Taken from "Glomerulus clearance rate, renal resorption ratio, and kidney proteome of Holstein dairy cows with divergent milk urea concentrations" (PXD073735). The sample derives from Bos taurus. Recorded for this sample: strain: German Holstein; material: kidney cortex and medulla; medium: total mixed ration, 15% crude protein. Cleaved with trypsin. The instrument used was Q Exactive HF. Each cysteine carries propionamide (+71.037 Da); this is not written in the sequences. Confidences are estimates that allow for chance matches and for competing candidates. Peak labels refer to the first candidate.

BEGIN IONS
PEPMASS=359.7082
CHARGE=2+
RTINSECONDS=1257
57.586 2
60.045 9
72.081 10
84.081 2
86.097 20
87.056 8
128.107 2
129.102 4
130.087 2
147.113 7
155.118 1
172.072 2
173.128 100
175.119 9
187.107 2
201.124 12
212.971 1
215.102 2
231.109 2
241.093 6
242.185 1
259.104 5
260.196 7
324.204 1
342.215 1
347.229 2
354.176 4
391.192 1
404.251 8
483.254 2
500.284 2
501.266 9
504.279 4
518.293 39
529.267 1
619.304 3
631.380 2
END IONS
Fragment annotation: 147.113 -> y1 +K, 260.196 -> y2 +L, 347.229 -> y3 +S, 404.251 -> y4 +G, 518.293 -> y5 +N, 631.380 -> y6 +L, 201.124 -> b2 +SL, 129.102 -> y1-H2O, 130.087 -> y1-NH3, 242.185 -> y2-H2O, 500.284 -> y5-H2O, 501.266 -> y5-NH3, 354.176 -> b4-H2O, 60.045 -> a1, 173.128 -> a2, 172.072 -> int. NG, 241.093 -> int. NGS-H2O, 259.104 -> int. NGS, 84.081 -> immonium K-NH3, 86.097 -> immonium L/I, 87.056 -> immonium N
Sequence: SLNGSLK [high, 99%]
Modified residues: none
Calculated mass: 717.4021 Da
Precursor mass error: -0.4 ppm
Bond coverage: 6 of 6
Protein match: Ribosyldihydronicotinamide dehydrogenase [quinone] (NQO2, Q3SZT2)
Protein positions: 17-23
Organism: Bos taurus
Neutral mass: 717.402 Da